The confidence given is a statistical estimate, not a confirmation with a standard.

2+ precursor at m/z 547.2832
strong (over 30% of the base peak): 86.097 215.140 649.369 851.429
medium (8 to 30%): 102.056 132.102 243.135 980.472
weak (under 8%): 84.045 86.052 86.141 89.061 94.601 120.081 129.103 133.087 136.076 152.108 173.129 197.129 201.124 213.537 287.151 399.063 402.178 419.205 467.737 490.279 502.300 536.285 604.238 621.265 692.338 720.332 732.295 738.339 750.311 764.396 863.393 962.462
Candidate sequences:
1) LESDFRDVL (99%)
Mods: none; Calculated monoisotopic mass: 1092.5451 Da; Precursor mass error: +6.1 ppm; Backbone bonds with an ion: 7 of 8; Neutral mass: 1092.552 Da
Fragment matches: 84.045 = immonium E-H2O, 86.097 = immonium L/I, 102.056 = immonium E, 120.081 = immonium F, 132.102 = y1, 215.140 = a2, 243.135 = b2, 419.205 = internal DFR, 502.300 = y4, 649.369 = y5, 764.396 = y6, 851.429 = y7, 863.393 = b7, 962.462 = b8, 980.472 = y8

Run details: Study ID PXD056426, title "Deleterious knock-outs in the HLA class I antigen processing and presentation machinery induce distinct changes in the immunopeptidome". Taxon: Homo sapiens. Sample details: strain: HAP1; material: cultured cells; extract: HLA class I immunopeptides (W6/32 immunoprecipitation). Which protease was used? None; the peptides were measured undigested. Peptides were fragmented with HCD and the spectra were recorded on Q Exactive HF.